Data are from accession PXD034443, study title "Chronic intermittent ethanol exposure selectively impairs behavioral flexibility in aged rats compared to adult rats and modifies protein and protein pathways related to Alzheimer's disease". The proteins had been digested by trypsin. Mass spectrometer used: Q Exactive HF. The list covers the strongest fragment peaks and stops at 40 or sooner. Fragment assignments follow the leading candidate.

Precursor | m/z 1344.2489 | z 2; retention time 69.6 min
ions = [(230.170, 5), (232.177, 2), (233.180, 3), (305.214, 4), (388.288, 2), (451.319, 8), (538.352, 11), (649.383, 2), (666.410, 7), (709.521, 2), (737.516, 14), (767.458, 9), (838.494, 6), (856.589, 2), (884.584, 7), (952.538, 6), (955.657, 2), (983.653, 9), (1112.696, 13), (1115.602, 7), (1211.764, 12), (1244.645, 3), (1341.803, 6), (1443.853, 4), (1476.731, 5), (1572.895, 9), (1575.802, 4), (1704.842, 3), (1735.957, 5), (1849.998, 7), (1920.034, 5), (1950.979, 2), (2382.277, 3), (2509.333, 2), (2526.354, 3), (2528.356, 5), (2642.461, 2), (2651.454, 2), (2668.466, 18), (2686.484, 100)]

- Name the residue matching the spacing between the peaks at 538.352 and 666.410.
  The gap amounts to 128.058; the matching residue is glutamine (Q) at residue mass 128.059.

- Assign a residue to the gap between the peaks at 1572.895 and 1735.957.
  The two peaks differ by 163.062; this matches tyrosine (Y), residue mass 163.063.

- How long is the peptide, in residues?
  Length: 15 residues.

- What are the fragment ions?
  451.319 is y1 | 538.352 is y2 | 666.410 is y3 | 767.458 is y4 | 838.494 is y5 | 952.538 is y6 | 1115.602 is y7 | 1244.645 is y8 | 1476.731 is y10 | 1575.802 is y11 | 1704.842 is y12 | 1950.979 is y14 | 737.516 is b1 | 884.584 is b2 | 983.653 is b3 | 1112.696 is b4 | 1211.764 is b5 | 1443.853 is b7 | 1572.895 is b8 | 1735.957 is b9 | 1849.998 is b10 | 649.383 is y3-NH3 | 709.521 is a1 | 856.589 is a2 | 955.657 is a3 | 305.214 is cleaved tag

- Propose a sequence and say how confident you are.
  [+304.2071]-K[+304.2071]FVEVMTEYNATQSK[+304.2071]
Match confidence: 0.99
Close rivals: none

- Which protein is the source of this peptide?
  Syntaxin-1B (Stx1b, P61265), residues 125 to 139.